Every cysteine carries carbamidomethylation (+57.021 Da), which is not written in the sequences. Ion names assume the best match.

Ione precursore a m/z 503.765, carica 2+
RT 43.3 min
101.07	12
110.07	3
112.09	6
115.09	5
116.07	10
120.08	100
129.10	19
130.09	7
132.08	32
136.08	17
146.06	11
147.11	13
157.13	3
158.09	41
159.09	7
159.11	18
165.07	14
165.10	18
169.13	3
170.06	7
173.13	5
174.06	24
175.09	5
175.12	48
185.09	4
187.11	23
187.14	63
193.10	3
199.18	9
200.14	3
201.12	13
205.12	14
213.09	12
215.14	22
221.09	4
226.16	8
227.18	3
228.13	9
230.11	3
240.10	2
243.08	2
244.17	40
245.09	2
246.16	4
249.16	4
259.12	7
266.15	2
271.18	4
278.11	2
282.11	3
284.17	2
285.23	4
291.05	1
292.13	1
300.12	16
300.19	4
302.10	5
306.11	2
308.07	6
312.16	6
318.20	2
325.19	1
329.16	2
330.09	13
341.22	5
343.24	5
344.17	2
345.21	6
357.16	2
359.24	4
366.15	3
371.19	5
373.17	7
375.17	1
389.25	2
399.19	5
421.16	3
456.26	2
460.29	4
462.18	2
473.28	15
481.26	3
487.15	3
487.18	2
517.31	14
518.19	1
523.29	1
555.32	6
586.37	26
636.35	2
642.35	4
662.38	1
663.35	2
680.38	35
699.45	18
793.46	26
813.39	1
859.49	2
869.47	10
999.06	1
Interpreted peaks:
mz,ion
175.12,y1 +R
246.16,y2 +A
359.24,y3 +I
473.28,y4 +N
586.37,y5 +L
699.45,y6 +L
308.07,b2 +M(ox)C
421.16,b3 +L
158.09,y1-NH3
456.26,y4-NH3
357.16,b3-CH4SO
112.09,immonium R-NH3
Candidates: {"M(ox)CLLNIAR": "confident"}
Modifications: oxidation on M1
Calculated monoisotopic mass: 1005.5100 Da
Matched intensity: 18%
Source protein: Alpha-1,4 glucan phosphorylase (HMPREF9195_00355, A0AA87NN68)
Order not fixed by the main ion series: M1-C2

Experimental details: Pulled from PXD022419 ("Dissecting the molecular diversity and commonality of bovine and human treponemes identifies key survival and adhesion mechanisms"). Experimental condition: organism: Treponema sp. T19; material: cell pellet. enzyme=trypsin. What were the spectra measured on? Q Exactive.